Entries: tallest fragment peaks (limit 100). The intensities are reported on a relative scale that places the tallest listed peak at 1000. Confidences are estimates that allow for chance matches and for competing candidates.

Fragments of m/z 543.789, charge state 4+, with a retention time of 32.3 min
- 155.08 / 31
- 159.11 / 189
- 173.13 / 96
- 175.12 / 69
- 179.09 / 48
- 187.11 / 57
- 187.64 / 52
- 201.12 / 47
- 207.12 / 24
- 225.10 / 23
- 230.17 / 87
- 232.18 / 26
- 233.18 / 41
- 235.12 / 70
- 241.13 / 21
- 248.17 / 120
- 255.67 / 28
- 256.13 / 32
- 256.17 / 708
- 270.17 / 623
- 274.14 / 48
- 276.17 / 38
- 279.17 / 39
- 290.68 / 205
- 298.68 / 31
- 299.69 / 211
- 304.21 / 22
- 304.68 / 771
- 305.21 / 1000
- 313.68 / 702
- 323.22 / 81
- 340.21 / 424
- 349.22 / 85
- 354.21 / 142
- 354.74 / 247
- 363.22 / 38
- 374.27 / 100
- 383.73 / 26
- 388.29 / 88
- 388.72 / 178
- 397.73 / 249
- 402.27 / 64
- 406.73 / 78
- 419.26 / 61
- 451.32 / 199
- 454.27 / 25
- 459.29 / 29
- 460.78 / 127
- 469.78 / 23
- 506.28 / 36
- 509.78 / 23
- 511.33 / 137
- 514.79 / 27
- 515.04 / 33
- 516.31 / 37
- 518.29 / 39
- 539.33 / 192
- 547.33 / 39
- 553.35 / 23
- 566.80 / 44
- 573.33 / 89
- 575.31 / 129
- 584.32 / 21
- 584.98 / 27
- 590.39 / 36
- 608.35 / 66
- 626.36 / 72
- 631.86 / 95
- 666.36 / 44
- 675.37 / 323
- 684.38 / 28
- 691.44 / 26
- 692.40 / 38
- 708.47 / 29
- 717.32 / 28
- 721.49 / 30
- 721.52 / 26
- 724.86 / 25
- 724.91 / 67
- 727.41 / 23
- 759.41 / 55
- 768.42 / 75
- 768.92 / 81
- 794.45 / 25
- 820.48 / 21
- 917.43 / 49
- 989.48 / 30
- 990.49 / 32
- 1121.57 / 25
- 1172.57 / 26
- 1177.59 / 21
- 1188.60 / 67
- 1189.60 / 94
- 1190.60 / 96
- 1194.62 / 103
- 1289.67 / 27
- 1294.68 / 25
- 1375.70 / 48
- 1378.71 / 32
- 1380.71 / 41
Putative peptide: [TMTpro]-PHSVSLNDT[Phospho]ETRK[TMTpro] (80%); or [TMTpro]-PHSVS[Phospho]LNDTETRK[TMTpro] (15%)
Source protein: Vesicle-associated membrane protein-associated protein A (Vapa, Q9WV55) | Residues: 162-174 | Organism: Mus musculus
Ion assignments for the leading candidate: 159.11 internal SV-CO, 173.13 internal SL-CO, 187.11 internal SV, 201.12 internal SL, 225.10 internal HS, 256.13 internal SVS-H2O, 270.17 b2^2, 274.14 internal SVS, 304.21 y2^2, 304.68 b3-H2O^2, 305.21 intact tag, 313.68 b3^2, 354.21 b4-H2O^2, 354.74 y3^2, 363.22 b4^2, 374.27 a1, 397.73 b5-H2O^2, 402.27 b1, 406.73 b5^2, 419.26 y4^2, 451.32 y1, 454.27 b6-H2O^2, 460.78 y5-H3PO4^2, 511.33 a2, 518.29 y6-H3PO4^2, 539.33 b2, 575.31 y7-H3PO4^2, 590.39 y2-NH3, 608.35 b3-H2O, 626.36 b3, 631.86 y8-H3PO4^2, 675.37 y9-H3PO4^2, 691.44 y3-NH3, 708.47 y3, 724.91 y10-H3PO4^2, 768.42 y11-H3PO4^2, 768.92 y11-H3PO4^2+i, 794.45 b5-H2O, 820.48 y4-NH3

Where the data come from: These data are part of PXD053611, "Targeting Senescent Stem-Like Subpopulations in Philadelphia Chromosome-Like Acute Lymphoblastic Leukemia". Origin (species): Mus musculus. Experimental condition: run type: fraction series; material: leukemia cells from xenograft; health: CRLF2-rearranged Ph-like B-cell acute lymphoblastic leukemia; treatment: ruxolitinib in vivo; extract: TiO2 phosphopeptide enrichment; mixed channels: ruxolitinib 0, 3, 7, 28, 56 days in two xenograft models; fraction: 5. enzyme=trypsin. Which instrument and fragmentation? Q Exactive HF and HCD.